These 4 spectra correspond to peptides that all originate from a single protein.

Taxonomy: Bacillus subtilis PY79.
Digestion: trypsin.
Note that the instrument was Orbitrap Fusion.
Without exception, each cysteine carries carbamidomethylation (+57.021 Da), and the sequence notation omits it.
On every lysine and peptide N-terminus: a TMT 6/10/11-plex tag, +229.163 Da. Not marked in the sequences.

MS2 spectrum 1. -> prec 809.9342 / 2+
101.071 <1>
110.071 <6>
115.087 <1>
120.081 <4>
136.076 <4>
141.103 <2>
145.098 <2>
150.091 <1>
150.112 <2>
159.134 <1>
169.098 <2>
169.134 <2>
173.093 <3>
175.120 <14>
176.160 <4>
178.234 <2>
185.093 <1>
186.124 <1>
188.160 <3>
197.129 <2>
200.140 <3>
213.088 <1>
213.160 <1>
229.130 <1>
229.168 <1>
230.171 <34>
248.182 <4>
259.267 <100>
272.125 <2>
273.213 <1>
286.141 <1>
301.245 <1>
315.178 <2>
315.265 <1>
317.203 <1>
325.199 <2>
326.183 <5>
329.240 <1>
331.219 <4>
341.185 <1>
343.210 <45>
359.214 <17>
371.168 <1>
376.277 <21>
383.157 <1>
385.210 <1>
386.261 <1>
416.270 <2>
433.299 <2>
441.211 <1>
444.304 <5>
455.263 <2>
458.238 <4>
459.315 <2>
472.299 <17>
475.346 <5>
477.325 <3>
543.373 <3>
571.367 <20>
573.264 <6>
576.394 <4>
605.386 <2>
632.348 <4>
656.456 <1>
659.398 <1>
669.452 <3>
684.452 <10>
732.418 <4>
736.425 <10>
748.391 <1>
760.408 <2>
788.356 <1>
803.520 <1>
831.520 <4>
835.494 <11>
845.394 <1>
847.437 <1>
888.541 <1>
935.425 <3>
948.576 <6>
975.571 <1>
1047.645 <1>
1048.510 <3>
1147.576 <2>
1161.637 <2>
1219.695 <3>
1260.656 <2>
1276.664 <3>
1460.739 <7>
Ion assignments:
175.120  y1
343.210  y3
458.238  y4
573.264  y5
788.356  y8
935.425  y9
1048.510  y10
1147.576  y11
1260.656  y12
359.214  b1
472.299  b2
571.367  b3
684.452  b4
831.520  b5
888.541  b6
975.571  b7
1161.637  b9
1276.664  b10
229.130  y2-NH3
325.199  y3-H2O
326.183  y3-NH3
441.211  y4-NH3
331.219  a1
444.304  a2
543.373  a3
656.456  a4
803.520  a5
120.081  imm F
230.171  cleaved tag
Peptide matches:
#1 EIVIFGSADDPAR: firm, 99%

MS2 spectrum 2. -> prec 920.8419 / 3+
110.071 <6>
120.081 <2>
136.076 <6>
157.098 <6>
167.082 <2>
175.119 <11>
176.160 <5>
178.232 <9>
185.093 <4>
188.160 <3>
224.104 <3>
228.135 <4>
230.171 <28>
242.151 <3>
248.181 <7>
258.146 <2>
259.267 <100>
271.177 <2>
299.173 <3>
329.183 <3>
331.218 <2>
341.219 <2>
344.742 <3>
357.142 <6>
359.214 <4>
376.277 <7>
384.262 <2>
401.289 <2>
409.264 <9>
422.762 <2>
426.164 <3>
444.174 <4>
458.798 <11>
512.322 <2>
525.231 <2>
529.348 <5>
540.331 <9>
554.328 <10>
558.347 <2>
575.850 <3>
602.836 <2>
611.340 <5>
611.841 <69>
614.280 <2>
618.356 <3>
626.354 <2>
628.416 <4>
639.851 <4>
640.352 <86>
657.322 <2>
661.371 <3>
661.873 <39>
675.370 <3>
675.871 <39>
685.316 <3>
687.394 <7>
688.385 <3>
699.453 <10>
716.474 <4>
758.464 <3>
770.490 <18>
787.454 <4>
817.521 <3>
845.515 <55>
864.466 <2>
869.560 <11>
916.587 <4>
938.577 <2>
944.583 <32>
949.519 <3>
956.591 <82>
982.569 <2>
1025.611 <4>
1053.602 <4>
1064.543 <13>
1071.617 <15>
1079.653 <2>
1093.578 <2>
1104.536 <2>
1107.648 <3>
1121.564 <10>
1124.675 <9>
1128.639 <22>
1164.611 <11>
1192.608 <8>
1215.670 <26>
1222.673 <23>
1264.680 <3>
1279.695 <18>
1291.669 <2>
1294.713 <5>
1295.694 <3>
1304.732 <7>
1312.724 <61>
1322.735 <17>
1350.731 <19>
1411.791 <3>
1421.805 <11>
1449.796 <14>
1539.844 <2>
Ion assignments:
175.119  y1
401.289  y3
529.348  y4
628.416  y5
699.453  y6
770.490  y7
869.560  y8
956.591  y9
359.214  b1
716.474  b2
845.515  b3
944.583  b4
1107.648  b5
554.328  b5^2
1222.673  b6
611.841  b6^2
1279.695  b7
640.352  b7^2
1350.731  b8
675.871  b8^2
1449.796  b9
271.177  y2-NH3
384.262  y3-NH3
512.322  y4-NH3
938.577  y9-H2O
1053.602  y10-NH3
1294.713  y13-NH3
949.519  y19-H2O^2
602.836  b6-H2O^2
331.218  a1
817.521  a3
916.587  a4
1079.653  a5
1322.735  a8
1421.805  a9
157.098  internal-PS-CO
167.082  internal-PS-H2O
185.093  internal-PS
228.135  internal-VQ
242.151  internal-QL
258.146  internal-SVA
299.173  internal-AVQ
329.183  internal-SVAA
341.219  internal-VQL
136.076  imm Y
230.171  cleaved tag
Peptide matches:
#1 EKEVYDGAVPSGNSVAAVQLLR: good, 90%

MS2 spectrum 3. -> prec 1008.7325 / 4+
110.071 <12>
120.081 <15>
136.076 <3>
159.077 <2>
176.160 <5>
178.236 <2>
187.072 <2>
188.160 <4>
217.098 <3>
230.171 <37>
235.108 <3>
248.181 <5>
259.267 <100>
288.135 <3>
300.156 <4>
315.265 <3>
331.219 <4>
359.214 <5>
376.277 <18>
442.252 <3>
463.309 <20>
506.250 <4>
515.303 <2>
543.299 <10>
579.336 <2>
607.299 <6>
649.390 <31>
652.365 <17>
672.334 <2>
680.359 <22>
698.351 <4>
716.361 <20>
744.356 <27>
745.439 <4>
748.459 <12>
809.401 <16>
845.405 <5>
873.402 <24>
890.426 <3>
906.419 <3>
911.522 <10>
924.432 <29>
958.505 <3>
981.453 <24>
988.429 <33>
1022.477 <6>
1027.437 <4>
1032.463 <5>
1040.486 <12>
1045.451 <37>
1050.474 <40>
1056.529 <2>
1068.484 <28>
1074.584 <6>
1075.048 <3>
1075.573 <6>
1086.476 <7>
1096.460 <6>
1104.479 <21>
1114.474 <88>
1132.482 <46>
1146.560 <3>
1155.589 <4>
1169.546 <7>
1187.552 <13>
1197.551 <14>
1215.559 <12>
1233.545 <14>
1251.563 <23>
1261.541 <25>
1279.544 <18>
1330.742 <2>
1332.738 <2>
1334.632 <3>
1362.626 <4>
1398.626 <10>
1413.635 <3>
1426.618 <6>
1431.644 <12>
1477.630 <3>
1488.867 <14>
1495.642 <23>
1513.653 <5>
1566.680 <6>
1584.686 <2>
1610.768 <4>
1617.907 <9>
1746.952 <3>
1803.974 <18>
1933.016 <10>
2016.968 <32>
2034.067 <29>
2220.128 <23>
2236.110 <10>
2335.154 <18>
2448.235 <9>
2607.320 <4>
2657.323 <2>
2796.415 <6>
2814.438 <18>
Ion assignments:
376.277  y1
463.309  y2
649.390  y3
748.459  y4
911.522  y5
1074.584  y6
1488.867  y8
1617.907  y9
1746.952  y10
1803.974  y11
1933.016  y12
2034.067  y13
1075.048  y14^2
2220.128  y15
2335.154  y16
2448.235  y17
359.214  b1
506.250  b2
607.299  b3
744.356  b4
873.402  b5
988.429  b6
1045.451  b7
1132.482  b8
1279.544  b9
1426.618  b10
1513.653  b11
1584.686  b12
958.505  y12-NH3^2
442.252  b2-CH4SO
543.299  b3-CH4SO
680.359  b4-CH4SO
809.401  b5-CH4SO
924.432  b6-CH4SO
981.453  b7-CH4SO
1027.437  b7-H2O
1068.484  b8-CH4SO
1114.474  b8-H2O
1215.559  b9-CH4SO
1261.541  b9-H2O
1362.626  b10-CH4SO
1495.642  b11-H2O
1566.680  b12-H2O
331.219  a1
716.361  a4
845.405  a5
1104.479  a8
1251.563  a9
1398.626  a10
159.077  internal-SA
187.072  internal-DA
217.098  internal-SF-H2O
235.108  internal-SF
300.156  internal-ALD
110.071  imm H
120.081  imm F
136.076  imm Y
230.171  cleaved tag
Peptide matches:
#1 EM[+15.9949]THEDGSFFSALDADTEGEEGKYYVWSK: firm, 99%

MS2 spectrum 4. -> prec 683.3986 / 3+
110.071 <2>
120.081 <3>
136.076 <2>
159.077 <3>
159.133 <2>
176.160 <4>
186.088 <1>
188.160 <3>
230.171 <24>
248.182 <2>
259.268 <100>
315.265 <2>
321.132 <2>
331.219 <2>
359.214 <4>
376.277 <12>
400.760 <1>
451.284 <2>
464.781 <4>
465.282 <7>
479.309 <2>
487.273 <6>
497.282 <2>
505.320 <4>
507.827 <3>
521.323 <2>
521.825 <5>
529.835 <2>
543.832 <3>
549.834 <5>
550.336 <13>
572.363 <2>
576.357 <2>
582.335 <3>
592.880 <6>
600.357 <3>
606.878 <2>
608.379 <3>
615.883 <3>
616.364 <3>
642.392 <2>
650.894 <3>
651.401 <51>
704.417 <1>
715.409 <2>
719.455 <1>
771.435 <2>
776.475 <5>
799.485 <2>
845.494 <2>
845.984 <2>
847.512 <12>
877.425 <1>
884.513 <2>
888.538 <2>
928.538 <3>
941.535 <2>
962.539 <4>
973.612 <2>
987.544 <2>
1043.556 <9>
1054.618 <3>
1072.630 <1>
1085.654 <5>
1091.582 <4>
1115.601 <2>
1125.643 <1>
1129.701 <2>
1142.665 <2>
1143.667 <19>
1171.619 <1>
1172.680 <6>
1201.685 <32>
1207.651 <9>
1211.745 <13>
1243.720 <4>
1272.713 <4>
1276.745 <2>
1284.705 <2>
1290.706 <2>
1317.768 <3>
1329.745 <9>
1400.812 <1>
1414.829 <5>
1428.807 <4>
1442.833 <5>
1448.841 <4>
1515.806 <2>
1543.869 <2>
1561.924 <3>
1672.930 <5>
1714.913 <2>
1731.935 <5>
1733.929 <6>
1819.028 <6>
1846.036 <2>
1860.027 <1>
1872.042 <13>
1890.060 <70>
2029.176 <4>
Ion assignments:
376.277  y1
505.320  y2
719.455  y4
776.475  y5
847.512  y6
962.539  y7
1091.582  y8
1448.841  y9
1561.924  y10
845.494  y11^2
359.214  b1
487.273  b2
600.357  b3
479.309  b4^2
543.832  b5^2
1201.685  b6
1272.713  b7
1329.745  b8
1442.833  b9
1543.869  b10
1672.930  b11
331.219  a1
572.363  a3
1414.829  a9
230.171  cleaved tag
Peptide matches:
#1 EQIKEDAGLTEK: firm, 99%

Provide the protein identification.
Uncharacterized protein YyaL (yyaL, P37512).

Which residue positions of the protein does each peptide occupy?
EMTHEDGSFFSALDADTEGEEGKYYVWSK (308-336), EQIKEDAGLTEK (377-388), EKEVYDGAVPSGNSVAAVQLLR (536-557), EIVIFGSADDPAR (605-617).

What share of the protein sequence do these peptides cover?
In residues: 76 of 689, or 11%.